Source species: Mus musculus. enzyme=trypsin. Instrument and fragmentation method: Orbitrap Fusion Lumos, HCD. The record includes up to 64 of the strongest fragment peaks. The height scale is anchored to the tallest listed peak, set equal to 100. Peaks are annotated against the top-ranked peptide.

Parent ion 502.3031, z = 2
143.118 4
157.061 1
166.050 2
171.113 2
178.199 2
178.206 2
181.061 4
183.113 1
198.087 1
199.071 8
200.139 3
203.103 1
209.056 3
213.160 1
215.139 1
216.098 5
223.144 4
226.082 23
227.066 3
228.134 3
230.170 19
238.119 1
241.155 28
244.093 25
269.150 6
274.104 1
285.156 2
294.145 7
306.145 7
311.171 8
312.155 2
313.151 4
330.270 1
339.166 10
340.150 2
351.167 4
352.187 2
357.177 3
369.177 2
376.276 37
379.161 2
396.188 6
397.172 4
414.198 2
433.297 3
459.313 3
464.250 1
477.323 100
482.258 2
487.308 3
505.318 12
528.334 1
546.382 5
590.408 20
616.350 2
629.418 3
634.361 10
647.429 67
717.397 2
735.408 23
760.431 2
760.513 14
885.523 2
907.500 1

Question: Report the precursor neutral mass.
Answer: Using (m/z − 1.00728) × 2, the mass is 1002.592 Da.

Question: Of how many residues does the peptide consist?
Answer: 7 residues in total.

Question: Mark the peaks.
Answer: 143.118 = LG-CO internal | 171.113 = LG internal | 200.139 = NL-CO internal | 215.139 = IT internal | 216.098 = a2 | 226.082 = b2-H2O | 227.066 = b2-NH3 | 228.134 = NL internal | 230.170 = whole tag | 244.093 = b2 | 285.156 = NLG internal | 339.166 = b3-H2O | 340.150 = b3-NH3 | 357.177 = b3 | 376.276 = y1 | 396.188 = b4-H2O | 397.172 = b4-NH3 | 414.198 = b4 | 459.313 = y2-H2O | 477.323 = y2 | 590.408 = y3 | 629.418 = y4-H2O | 647.429 = y4 | 760.513 = y5

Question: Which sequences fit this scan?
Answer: ENLGITK(tmt) - very strong

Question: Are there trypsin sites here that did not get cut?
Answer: None present.

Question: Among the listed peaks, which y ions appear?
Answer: y1, y2, y3, y4 and y5.

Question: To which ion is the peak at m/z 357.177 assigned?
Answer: The peak at m/z 357.177 is the ion b3, which here means the first 3 residues (ENL), charge 1+.